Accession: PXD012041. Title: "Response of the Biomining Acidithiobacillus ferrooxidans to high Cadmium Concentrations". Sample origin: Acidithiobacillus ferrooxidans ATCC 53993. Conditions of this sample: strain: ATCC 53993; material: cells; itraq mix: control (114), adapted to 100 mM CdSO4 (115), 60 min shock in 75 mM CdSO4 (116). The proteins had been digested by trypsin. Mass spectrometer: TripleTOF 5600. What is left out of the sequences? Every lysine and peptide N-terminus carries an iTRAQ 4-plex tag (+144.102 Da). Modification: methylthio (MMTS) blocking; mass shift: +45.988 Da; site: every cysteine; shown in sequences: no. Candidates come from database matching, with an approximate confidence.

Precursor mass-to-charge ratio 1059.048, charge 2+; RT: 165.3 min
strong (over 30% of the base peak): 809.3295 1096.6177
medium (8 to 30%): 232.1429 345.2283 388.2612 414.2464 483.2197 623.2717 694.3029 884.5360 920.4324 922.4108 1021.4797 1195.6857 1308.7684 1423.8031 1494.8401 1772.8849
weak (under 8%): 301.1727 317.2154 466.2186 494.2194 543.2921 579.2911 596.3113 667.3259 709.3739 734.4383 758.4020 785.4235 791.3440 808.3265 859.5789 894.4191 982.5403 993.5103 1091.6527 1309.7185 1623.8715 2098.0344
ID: SLCEADLVPDAQAIIAAAR 99%
Molecular formula: C87[13C]3H153N24[15N]O29S2
Monoisotopic mass: 2116.0778 Da
Matched intensity: 81%
Bond coverage: 9 of 18
Source protein: Phosphoglycerate kinase (pgk, B5ERJ0)
Annotation:
ion	m/z
y9	884.5360
y11	1096.6177
y12	1195.6857
y13	1308.7684
y14	1423.8031
y15	1494.8401
y16	1623.8715
y17	1772.8849
b1	232.1429
b2	345.2283
b3	494.2194
b4	623.2717
b5	694.3029
b6	809.3295
b7	922.4108
b8	1021.4797
y10-NH3	982.5403
a3	466.2186
a7	894.4191
internal PDAQA	483.2197
internal PDAQAI	596.3113